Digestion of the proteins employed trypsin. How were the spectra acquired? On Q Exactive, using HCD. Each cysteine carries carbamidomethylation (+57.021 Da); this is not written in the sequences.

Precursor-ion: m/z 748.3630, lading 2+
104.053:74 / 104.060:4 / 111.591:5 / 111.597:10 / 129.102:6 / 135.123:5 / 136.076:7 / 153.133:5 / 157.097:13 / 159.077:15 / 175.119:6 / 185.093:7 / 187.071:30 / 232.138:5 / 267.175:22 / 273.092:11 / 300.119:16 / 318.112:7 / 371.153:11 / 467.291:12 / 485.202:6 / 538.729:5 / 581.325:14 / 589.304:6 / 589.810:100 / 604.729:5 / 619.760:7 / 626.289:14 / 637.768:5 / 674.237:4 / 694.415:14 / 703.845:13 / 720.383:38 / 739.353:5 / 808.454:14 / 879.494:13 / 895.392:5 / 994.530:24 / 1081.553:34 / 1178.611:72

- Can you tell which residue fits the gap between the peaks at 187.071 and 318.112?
  Gap: 131.041 | Match: methionine (M) | Residue mass: 131.040

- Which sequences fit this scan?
  DAMPSDANLNSINK[+6.0201] [secure]

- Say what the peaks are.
  153.133 [y1], 267.175 [y2], 467.291 [y4], 581.325 [y5], 694.415 [y6], 808.454 [y7], 879.494 [y8], 994.530 [y9], 1081.553 [y10], 1178.611 [y11], 589.810 [y11++], 187.071 [b2], 318.112 [b3], 135.123 [y1-H2O], 159.077 [a2], 739.353 [precursor-H2O++], 157.097 [int PS-CO], 185.093 [int PS], 300.119 [int PSD], 371.153 [int PSDA], 485.202 [int PSDAN], 104.053 [immonium M]

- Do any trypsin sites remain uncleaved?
  None present.

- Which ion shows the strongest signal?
  At m/z 589.810 the ion is y11++, which denotes the last 11 residues (PSDANLNSINK), charge 2+.

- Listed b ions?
  b2 and b3.

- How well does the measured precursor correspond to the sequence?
  The error is +2.3 ppm, given a calculated m/z of 748.3613.